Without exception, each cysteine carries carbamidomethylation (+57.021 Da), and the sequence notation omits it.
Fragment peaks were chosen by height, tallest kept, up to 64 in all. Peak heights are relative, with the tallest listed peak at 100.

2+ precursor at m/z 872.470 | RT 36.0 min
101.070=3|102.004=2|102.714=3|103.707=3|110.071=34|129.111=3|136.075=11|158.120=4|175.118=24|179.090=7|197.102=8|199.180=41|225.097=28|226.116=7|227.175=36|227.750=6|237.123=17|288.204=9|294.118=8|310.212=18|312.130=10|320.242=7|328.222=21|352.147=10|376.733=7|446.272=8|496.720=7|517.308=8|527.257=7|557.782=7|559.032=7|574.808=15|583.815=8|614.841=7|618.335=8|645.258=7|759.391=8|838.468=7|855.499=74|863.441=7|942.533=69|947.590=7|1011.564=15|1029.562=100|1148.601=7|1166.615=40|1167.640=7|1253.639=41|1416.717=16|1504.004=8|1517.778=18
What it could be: {"LITYSHSSPQLAASLR": "99%"}
Cleavages seen: 12 of 15
Neutral mass: 1742.925 Da
Residues the ladder does not order: P9-Q10, A13-S14
Matched peaks:
| m/z | ion |
|---|---|
| 1029.562 | y(10) |
| 855.499 | y(8) |
| 942.533 | y(9) |
| 199.180 | a(2) |
| 1253.639 | y(12) |
| 1166.615 | y(11) |
| 227.175 | b(2) |
| 110.071 | imm(H) |
| 225.097 | int(SH) |
| 175.118 | y(1) |
| 328.222 | b(3) |
| 310.212 | b(3)-H2O |
| 1517.778 | y(14) |
| 1416.717 | y(13) |
| 1011.564 | y(10)-H2O |
| 574.808 | y(11)-H2O 2+ |
| 136.075 | imm(Y) |
| 312.130 | int(SHS) |
| 352.147 | int(TYS) |
| 288.204 | y(2) |
| 583.815 | y(11) 2+ |
| 759.391 | y(14) 2+ |
| 294.118 | int(SHS-H2O) |
| 446.272 | y(4) |
| 197.102 | int(SH-CO) |
| 517.308 | y(5) |
| 618.335 | y(12)-H2O 2+ |
| 838.468 | y(8)-NH3 |
| 557.782 | b(10) 2+ |
| 1148.601 | y(11)-H2O |
| 226.116 | int(PQ) |
| 129.111 | imm(R) |
| 101.070 | imm(Q) |

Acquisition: Sample details: run type: standard. Note that fragmentation was by HCD. Source: synthetic peptides.